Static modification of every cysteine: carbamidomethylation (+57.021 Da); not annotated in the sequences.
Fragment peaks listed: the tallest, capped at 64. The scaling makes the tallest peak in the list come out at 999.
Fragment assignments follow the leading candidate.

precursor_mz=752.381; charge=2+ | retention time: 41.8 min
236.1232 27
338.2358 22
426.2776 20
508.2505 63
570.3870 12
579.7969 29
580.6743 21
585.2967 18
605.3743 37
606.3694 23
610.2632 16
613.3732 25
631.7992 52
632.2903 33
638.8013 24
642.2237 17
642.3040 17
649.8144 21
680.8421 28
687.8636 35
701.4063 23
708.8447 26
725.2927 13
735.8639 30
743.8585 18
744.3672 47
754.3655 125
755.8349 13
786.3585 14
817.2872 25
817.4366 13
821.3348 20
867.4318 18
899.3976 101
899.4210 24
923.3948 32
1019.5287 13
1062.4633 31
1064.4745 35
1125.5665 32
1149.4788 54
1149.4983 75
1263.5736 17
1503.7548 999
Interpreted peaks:
508.25,y4
899.40,y7 +NNY
1062.46,y8 +Y
1149.50,y9 +S
631.80,y10^2 +I
605.37,b5
1125.57,b9
701.41,b6-H2O
743.86,prec-NH3^2
1503.75,prec
Peptide matches:
* KIISYNNYEGFR	very strong
Mods: none; Calculated mass: 1502.7518 Da; Matched intensity: 61%; Bonds covered: 6 of 11; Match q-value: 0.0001; Observed mass: 1502.747 Da

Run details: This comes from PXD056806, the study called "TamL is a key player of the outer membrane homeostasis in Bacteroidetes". Material from Flavobacterium johnsoniae was analysed. Protein cleavage by trypsin. MS/MS acquired on timsTOF Pro.